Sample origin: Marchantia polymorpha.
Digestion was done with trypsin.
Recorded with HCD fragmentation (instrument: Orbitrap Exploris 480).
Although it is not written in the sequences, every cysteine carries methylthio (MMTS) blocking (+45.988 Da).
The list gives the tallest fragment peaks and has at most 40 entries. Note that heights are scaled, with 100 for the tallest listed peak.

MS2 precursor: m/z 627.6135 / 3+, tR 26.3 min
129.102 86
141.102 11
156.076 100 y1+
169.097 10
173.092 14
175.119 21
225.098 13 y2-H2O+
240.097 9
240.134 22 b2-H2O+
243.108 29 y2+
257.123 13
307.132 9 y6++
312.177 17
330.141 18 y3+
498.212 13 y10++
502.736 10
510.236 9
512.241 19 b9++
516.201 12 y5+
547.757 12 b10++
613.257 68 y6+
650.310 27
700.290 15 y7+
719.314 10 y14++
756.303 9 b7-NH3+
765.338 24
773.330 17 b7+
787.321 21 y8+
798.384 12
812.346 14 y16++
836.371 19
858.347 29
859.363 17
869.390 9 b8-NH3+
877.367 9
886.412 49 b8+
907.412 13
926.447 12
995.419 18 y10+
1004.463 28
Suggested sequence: KEGEEAELHASSPGESSH - secure
Modified residues: none | Molecular formula: C76H117N23O33 | Theoretical neutral mass: 1879.8184 Da | Explained intensity: 55% | From protein: Uncharacterized protein (AXG93_2381s1380, A0A176VQ56) | Species: Marchantia polymorpha | Measured neutral mass: 1879.819 Da | Residues whose order the peaks leave open: K1-E2, G3-E4, E5-E7, G14-E15